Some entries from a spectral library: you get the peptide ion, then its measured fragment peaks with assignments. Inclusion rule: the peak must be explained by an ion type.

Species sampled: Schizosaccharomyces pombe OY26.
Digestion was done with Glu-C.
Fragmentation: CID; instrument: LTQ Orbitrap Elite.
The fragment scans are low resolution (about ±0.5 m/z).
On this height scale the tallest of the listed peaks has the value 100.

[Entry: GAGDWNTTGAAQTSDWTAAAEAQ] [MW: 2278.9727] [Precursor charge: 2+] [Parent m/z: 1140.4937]
mass/charge,intensity %,ion
489.3,68,y5
560.4,40,y6
785.2,29,b8-H2O
786.3,39,b8-NH3
803.4,47,b8
984.4,31,b11-H2O
1002.4,63,b11
1049.4,100,y10
1050.3,56,y10 iso1
1231.4,54,b13
1232.6,38,b13 iso1
1260.6,40,y12-H2O
1278.5,92,y12
1279.5,70,y12 iso1
1318.7,29,b14
1332.5,31,y13-NH3
1349.7,91,y13
1477.7,65,y15
1478.9,68,y15 iso1
1602.7,31,b16-NH3
1774.9,42,b18-NH3
1791.8,79,b18
1792.7,100,b18 iso1
1844.8,34,b19-H2O
1845.9,44,b19-NH3
1862.8,91,b19
1863.7,99,b19 iso1
1933.9,88,b20
Confidence: 99%

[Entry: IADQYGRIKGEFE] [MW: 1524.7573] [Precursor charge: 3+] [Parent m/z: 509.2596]
mass/charge,intensity %,ion
185.0,4,b2
549.8,3,y9++
614.2,13,y10++
671.6,100,y11++
707.2,80,y12++
Confidence: 99%

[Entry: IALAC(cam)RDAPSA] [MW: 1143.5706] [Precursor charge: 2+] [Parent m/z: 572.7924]
mass/charge,intensity %,ion
185.0,13,b2
256.1,6,y3-H2O
274.1,44,y3
298.1,9,b3
341.1,7,a4
369.3,5,b4
480.8,28,y9++
529.4,10,b5
616.3,12,y6
685.4,6,b6
758.3,10,y7-H2O
776.2,27,y7
777.3,11,y7 iso1
800.3,6,b7
829.4,5,y8-H2O
847.3,27,y8
848.4,7,y8 iso1
871.4,100,b8
872.4,37,b8 iso1
942.4,5,y9-H2O
960.5,21,y9
961.4,10,y9 iso1
Confidence: 99%

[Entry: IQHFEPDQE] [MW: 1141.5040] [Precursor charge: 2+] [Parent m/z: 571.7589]
mass/charge,intensity %,ion
258.2,9,y2-H2O
276.2,5,y2
434.4,11,b7++
470.2,7,y4-H2O
471.2,25,y4-NH3
472.2,6,y4-NH3 iso1
488.2,68,y4
489.4,20,y4 iso1
498.4,60,b8++
526.4,7,b4
617.2,4,y5
655.4,100,b5
656.3,26,b5 iso1
752.3,4,b6
867.4,16,b7
868.5,7,b7 iso1
995.5,14,b8
996.5,8,b8 iso1
Confidence: 99%

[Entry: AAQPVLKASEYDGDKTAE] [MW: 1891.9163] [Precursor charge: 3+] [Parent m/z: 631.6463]
mass/charge,intensity %,ion
271.1,3,b3
449.9,3,y8++
514.5,8,y9++
578.4,18,y16-H2O+++
714.0,3,y13++
735.3,6,y7
736.2,2,y7 iso1
812.1,100,y15++
838.2,6,b16++
873.8,12,b17++
876.2,2,y16++
898.3,3,y8
Confidence: 99%

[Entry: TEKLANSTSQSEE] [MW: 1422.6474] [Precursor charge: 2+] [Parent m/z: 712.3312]
mass/charge,intensity %,ion
364.1,34,y3
454.2,20,b4-H2O
472.3,47,b4
474.2,25,y4-H2O
492.2,19,y4
515.2,15,a5
543.2,100,b5
544.2,23,b5 iso1
561.2,22,y5-H2O
579.2,43,y5
640.3,28,b6-NH3
657.3,69,b6
658.4,17,b6 iso1
680.3,43,y6
727.4,15,b7-NH3
744.4,32,b7
767.2,41,y7
827.4,17,b8-H2O
845.4,69,b8
846.4,21,b8 iso1
881.3,68,y8
882.3,18,y8 iso1
932.4,23,b9
952.3,38,y9
1043.4,14,b10-NH3
1060.5,71,b10
1061.5,32,b10 iso1
1065.4,39,y10
1130.6,19,b11-NH3
1147.6,35,b11
1148.6,22,b11 iso1
1193.6,36,y11
Confidence: 99%